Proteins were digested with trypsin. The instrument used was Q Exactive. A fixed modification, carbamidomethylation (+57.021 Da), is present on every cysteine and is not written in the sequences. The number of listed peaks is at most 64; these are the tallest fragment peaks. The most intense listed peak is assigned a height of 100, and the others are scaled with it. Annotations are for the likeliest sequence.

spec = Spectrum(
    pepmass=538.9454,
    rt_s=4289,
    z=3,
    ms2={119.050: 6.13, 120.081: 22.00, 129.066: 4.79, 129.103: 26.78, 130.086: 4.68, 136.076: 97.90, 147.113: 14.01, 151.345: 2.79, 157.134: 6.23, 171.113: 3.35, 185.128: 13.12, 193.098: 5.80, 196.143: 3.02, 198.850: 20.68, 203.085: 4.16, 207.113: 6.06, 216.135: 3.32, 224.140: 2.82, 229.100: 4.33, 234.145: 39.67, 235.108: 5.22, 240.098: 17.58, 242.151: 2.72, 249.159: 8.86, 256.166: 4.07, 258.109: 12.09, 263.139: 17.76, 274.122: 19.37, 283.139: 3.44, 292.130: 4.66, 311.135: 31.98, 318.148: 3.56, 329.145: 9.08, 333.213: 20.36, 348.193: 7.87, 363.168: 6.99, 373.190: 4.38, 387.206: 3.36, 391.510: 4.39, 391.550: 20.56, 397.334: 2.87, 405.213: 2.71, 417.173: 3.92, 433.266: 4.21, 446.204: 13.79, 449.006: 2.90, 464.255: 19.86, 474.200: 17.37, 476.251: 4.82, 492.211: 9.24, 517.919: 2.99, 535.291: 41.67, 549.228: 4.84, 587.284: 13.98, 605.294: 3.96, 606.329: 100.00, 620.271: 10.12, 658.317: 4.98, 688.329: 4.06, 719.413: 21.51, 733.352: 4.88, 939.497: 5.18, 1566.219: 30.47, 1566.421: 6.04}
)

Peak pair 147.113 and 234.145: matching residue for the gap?
Measured gap 87.032 versus residue mass 87.032: a match to serine (S).

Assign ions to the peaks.
606.329 (y(6)) | 136.076 (Imm-Y) | 535.291 (y(5)) | 234.145 (y(2)) | 311.135 (b(3)-H2O) | 129.103 (y(1)-H2O) | 719.413 (y(7)) | 333.213 (y(3)) | 464.255 (y(4)) | 274.122 (AAM internal) | 240.098 (b(2)-H2O) | 474.200 (b(4)-H2O) | 147.113 (y(1)) | 587.284 (b(5)-H2O) | 185.128 (IA internal) | 258.109 (b(2)) | 492.211 (b(4)) | 329.145 (b(3)) | 348.193 (AYI internal) | 363.168 (QAY internal) | 157.134 (IA-CO internal) | 207.113 (AY-CO internal) | 235.108 (AY internal) | 939.497 (y(9)) | 658.317 (b(6)-H2O) | 733.352 (b(7)) | 476.251 (QAYI internal) | 129.066 (AG internal) | 130.086 (y(1)-NH3) | 292.130 (AGY internal) | 373.190 (AAMV internal) | 203.085 (AM internal) | 256.166 (LAA internal) | 605.294 (b(5)) | 318.148 (MVS internal) | 387.206 (LAAM internal) | 216.135 (y(2)-H2O) | 242.151 (IAG internal) | 405.213 (YIAG internal)

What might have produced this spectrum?
EQAYIAGYLAAMVSK
Estimated probability: 99%
Alternatives: none in contention

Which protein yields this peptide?
BMP family ABC transporter substrate-binding protein (tpn, A0A0B7GZX0, Treponema phagedenis), residues 140 to 154.

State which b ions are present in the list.
b2, b3, b4, b5 and b7.

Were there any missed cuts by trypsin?
None were missed.

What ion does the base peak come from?
Assignment for m/z 606.329: y(6), i.e. the last 6 residues (AAMVSK), charge 1+.